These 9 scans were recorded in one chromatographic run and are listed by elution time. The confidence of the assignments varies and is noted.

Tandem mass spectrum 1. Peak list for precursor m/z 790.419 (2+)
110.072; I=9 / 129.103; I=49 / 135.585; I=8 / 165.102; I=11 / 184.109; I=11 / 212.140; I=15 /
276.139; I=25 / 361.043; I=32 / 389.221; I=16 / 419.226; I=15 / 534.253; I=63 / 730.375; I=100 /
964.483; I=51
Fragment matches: 129.103 [y1-H2O+] | 212.140 [b2-CH4SO+] | 276.139 [b2+] | 389.221 [b3+] | 419.226 [y4+] | 534.253 [y5+] | 730.375 [y7+] | 964.483 [y9+]
Sequence: M(ox)KLNIAYPVN(deam)GSQK
Conf.: 0.90
Also possible: none
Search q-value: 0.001

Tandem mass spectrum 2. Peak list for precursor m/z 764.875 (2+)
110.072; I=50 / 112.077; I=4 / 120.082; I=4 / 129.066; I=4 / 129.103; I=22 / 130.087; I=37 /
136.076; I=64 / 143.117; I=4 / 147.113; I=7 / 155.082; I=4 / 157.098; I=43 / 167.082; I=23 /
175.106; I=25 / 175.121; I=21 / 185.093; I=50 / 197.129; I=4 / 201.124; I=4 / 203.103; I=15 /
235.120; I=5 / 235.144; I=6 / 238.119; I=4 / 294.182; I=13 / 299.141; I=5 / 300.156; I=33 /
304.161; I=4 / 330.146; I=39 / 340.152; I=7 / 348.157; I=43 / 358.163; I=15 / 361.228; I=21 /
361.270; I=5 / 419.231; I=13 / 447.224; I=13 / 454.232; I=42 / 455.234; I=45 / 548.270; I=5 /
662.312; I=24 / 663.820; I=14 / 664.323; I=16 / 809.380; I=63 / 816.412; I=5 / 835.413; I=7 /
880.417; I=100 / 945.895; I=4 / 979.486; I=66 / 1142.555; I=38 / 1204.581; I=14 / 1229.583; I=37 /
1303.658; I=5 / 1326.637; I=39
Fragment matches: 120.082 [imm. F] | 136.076 [imm. Y] | 175.106 [a2+] | 175.121 [y1+] | 185.093 [b2-H2O+] | 203.103 [b2+] | 300.156 [b3+] | 330.146 [internal PSY-H2O] | 348.157 [internal PSY] | 419.231 [y3+] | 447.224 [internal PSYV] | 548.270 [y4+] | 662.312 [y5+] | 663.820 [y11++] | 664.323 [y11++ isotope] | 809.380 [y6+] | 880.417 [y7+] | 979.486 [y8+] | 1142.555 [y9+] | 1229.583 [y10+] | 1326.637 [y11+]
Sequence: TTPSYVAFNETE(me)R
Conf.: 0.70
Also possible: TTPSYVAFNE(me)TER, 0.15
Localization is not certain.

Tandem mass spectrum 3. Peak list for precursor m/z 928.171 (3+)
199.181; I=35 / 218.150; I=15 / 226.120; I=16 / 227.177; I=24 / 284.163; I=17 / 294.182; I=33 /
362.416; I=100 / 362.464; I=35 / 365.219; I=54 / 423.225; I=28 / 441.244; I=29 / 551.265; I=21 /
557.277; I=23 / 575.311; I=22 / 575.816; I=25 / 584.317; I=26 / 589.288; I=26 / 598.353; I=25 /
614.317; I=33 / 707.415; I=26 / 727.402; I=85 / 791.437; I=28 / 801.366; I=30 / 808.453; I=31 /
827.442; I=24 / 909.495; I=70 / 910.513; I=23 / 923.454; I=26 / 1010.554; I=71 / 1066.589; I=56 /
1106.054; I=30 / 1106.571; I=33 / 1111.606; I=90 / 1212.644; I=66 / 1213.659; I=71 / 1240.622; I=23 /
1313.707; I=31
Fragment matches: 199.181 [a2+] | 227.177 [b2+] | 294.182 [y2+] | 365.219 [y3+] | 575.311 [b10-H2O++] | 575.816 [b10-H2O++ isotope] | 584.317 [b10++] | 598.353 [b5+] | 707.415 [y7+] | 727.402 [b6+] | 791.437 [y8-NH3+] | 808.453 [y8+] | 827.442 [b15-NH3++] | 909.495 [y9+] | 1010.554 [y10+] | 1066.589 [b9+] | 1111.606 [y11+] | 1212.644 [y12+] | 1313.707 [y13+]
Sequence: IINKEEPIETVTTTTTTTTTAAVAFK selected as M+1
Conf.: 0.99
Also possible: none
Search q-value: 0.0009

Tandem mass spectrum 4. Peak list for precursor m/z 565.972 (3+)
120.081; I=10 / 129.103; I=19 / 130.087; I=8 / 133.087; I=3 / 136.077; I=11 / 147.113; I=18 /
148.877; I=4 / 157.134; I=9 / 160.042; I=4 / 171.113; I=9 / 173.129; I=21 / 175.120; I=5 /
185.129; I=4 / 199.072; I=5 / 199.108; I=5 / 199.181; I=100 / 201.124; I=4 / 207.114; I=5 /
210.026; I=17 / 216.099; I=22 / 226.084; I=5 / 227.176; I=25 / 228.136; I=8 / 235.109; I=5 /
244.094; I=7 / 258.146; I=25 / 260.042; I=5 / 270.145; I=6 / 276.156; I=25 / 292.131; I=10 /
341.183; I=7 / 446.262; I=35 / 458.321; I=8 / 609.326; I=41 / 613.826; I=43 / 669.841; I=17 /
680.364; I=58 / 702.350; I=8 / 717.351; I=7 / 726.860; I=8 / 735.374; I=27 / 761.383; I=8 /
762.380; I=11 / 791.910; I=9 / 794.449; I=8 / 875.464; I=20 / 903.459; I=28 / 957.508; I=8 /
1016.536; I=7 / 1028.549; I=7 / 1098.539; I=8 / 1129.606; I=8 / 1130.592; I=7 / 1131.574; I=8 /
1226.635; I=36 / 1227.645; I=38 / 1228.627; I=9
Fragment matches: no ion series assigned
Sequence: no reliable match

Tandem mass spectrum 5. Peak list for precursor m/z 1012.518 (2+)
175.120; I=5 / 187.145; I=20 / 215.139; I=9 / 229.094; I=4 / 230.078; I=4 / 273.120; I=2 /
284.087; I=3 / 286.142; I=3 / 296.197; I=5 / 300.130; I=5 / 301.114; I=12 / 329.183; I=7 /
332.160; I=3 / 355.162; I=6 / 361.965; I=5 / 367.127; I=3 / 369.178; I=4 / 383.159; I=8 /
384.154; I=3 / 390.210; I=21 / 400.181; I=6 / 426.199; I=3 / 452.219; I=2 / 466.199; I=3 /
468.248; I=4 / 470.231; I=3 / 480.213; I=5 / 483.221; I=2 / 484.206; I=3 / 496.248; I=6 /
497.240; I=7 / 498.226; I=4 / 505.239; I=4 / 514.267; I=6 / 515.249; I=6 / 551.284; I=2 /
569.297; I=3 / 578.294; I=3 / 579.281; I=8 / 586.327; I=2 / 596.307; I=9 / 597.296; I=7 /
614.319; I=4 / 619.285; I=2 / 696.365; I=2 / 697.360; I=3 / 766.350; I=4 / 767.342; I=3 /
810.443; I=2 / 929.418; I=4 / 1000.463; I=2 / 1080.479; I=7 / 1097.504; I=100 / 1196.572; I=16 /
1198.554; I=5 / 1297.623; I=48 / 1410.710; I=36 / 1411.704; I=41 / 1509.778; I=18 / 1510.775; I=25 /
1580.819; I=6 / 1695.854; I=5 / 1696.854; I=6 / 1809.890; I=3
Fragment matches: 175.120 [y1+] | 187.145 [a2+] | 215.139 [b2+] | 230.078 [internal NN(deam)] | 286.142 [internal N(deam)AV] | 301.114 [internal NN(deam)A] | 329.183 [b3+] | 332.160 [internal PAY] | 390.210 [y3+] | 426.199 [b4-H2O+] | 497.240 [b5-H2O+] | 498.226 [b5-NH3+] | 505.239 [y4+] | 515.249 [b5+] | 586.327 [a6+] | 596.307 [b6-H2O+] | 597.296 [b6-NH3+] | 614.319 [b6+] | 619.285 [y5+] | 766.350 [y6+] | 810.443 [b8-H2O+] | 929.418 [y7+] | 1000.463 [y8+] | 1080.479 [y9-NH3+] | 1097.504 [y9+] | 1196.572 [y10+] | 1297.623 [y11+] | 1410.710 [y12+] | 1411.704 [y12+ isotope] | 1509.778 [y13+] | 1510.775 [y13+ isotope] | 1580.819 [y14+] | 1695.854 [y15+] | 1696.854 [y15+ isotope] | 1809.890 [y16+]
Sequence: TINN(deam)AVITVPAYFNDSQR
Conf.: 0.98
Also possible: none
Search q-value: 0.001

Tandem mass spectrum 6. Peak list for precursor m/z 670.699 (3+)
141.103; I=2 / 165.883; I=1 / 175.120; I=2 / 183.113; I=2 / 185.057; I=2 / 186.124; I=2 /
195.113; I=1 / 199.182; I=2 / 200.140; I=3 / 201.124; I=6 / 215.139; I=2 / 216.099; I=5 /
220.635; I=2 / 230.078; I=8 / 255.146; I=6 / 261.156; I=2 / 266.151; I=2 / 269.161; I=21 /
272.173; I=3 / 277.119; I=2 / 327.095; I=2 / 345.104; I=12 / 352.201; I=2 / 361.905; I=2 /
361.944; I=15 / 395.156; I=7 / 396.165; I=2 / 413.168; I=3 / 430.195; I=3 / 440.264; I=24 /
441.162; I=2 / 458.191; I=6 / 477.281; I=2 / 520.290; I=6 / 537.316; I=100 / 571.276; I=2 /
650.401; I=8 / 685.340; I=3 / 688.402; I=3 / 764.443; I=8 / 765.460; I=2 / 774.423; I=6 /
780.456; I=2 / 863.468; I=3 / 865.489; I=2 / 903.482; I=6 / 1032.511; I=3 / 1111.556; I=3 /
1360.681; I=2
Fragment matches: 175.120 [y1+] | 186.124 [internal GK] | 195.113 [internal PP] | 215.139 [internal LT] | 216.099 [internal TN] | 220.635 [y4++] | 230.078 [b2+] | 255.146 [y2-NH3+] | 266.151 [internal PPA] | 269.161 [y5++] | 272.173 [y2+] | 277.119 [internal FE] | 327.095 [b3-H2O+] | 345.104 [b3+] | 430.195 [a4+] | 440.264 [y4+] | 441.162 [b4-NH3+] | 458.191 [b4+] | 520.290 [y5-NH3+] | 537.316 [y5+] | 571.276 [b5+] | 650.401 [y6+] | 764.443 [y7+] | 865.489 [y8+] | 1032.511 [b9+] | 1360.681 [b12+]
Sequence: DNN(deam)LLGKFELTNIPPAPR
Conf.: 0.90
Also possible: DN(deam)NLLGKFELTNIPPAPR, 0.05
Localization is not certain.
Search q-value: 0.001

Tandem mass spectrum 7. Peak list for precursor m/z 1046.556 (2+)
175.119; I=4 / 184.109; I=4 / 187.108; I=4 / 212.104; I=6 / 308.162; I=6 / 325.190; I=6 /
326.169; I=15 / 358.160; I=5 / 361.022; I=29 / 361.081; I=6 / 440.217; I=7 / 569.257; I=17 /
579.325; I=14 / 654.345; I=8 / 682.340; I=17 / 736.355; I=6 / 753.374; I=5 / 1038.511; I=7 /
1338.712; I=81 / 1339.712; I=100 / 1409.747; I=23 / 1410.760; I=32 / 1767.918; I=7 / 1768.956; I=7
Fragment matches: 175.119 [y1+] | 184.109 [a2+] | 212.104 [b2+] | 308.162 [b3-NH3+] | 325.190 [b3+] | 326.169 [internal PLD] | 358.160 [internal LDE] | 440.217 [b4+] | 569.257 [b5+] | 579.325 [y4+] | 654.345 [a6+] | 682.340 [b6+] | 736.355 [b7-NH3+] | 753.374 [b7+] | 1038.511 [b10+] | 1338.712 [y11+] | 1339.712 [y11+ isotope] | 1409.747 [y12+] | 1410.760 [y12+ isotope]
Sequence: NPLDELAPSTFVLDEFKR selected as M+1
Conf.: 0.99
Also possible: none
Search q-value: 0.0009

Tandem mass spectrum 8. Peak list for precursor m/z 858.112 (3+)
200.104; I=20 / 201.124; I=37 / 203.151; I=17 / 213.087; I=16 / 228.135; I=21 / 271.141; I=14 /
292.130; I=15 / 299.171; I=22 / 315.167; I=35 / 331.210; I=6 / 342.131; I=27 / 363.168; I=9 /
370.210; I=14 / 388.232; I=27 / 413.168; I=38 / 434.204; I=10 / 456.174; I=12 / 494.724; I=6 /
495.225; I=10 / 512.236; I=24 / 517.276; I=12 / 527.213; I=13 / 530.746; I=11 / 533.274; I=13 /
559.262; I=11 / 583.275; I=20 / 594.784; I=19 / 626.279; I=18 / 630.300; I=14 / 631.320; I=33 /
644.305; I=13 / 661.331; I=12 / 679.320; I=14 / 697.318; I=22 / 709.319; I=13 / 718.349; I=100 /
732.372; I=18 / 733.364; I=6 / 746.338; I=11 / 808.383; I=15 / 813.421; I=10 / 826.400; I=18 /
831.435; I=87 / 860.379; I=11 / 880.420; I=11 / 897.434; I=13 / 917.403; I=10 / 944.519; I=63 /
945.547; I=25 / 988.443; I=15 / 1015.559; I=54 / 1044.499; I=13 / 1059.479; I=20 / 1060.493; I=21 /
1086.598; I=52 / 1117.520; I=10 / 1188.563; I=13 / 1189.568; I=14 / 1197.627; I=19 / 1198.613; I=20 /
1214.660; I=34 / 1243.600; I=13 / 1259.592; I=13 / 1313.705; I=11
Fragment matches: no ion series assigned
Sequence: no confident match

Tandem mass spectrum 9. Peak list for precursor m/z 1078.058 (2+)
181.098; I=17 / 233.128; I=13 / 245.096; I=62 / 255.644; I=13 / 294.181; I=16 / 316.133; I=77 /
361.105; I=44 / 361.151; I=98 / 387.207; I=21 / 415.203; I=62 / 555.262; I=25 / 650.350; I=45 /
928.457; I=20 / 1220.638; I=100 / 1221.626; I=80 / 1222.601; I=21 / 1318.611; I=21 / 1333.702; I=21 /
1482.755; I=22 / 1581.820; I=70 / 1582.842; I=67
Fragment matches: 294.181 [y2+] | 316.133 [internal PM(ox)A] | 415.203 [internal PM(ox)AV] | 555.262 [b6-H2O+] | 650.350 [y5+] | 1220.638 [y11+] | 1333.702 [y12+] | 1581.820 [y14+]
Sequence: GTPM(ox)AVTFIGNNTAIQDLFK selected as M+1
Conf.: 0.90
Also possible: none
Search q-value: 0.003

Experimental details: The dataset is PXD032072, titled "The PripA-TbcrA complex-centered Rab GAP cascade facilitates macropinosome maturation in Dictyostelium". Sample from Dictyostelium discoideum. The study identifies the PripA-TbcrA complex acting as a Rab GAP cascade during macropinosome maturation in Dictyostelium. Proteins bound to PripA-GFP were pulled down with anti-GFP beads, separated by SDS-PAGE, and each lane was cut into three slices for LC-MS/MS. Protease used: trypsin. Instrument used: Q Exactive. Fragmentation used: HCD.